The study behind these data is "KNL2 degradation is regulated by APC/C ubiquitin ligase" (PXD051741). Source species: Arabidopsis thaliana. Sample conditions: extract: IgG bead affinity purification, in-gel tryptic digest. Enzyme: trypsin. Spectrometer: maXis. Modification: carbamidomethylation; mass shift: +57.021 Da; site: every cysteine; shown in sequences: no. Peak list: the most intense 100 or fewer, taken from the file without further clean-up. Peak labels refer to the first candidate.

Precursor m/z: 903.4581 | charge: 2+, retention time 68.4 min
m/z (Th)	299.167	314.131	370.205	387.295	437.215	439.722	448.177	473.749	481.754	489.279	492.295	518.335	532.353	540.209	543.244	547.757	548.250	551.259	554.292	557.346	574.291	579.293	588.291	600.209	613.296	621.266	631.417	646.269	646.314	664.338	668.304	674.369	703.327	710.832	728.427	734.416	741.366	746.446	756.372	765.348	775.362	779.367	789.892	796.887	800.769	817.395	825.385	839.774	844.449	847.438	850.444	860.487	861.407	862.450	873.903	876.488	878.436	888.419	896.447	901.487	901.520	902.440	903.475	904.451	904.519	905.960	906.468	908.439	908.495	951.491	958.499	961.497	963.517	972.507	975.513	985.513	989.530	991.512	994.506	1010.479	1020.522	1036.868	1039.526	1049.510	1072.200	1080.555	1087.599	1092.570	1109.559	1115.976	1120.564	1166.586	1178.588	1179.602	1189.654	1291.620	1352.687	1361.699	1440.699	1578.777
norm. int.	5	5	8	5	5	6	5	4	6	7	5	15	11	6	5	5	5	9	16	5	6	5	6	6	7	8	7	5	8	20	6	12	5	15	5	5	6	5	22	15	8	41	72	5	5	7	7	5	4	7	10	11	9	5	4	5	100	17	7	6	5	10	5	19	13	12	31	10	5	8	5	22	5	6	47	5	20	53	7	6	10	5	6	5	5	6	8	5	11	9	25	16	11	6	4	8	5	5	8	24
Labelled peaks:
668.304	y5
951.491	y8 +AVL
1166.586	y10 +TN
1352.687	y12 +SV
1578.777	y14 +PE
789.892	y14^2+
741.366	b7
862.450	y7-H2O
908.439	b9-H2O
Shortlist:
1) NLPESVTNAVLQDMFK: probable
Modifications: none
Molecular formula: C79H128N20O26S
Calculated mass: 1804.9029 Da
Precursor error: -0.7 ppm
Matched intensity: 14%
Bonds covered: 6 of 15
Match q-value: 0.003
Precursor neutral mass: 1804.902 Da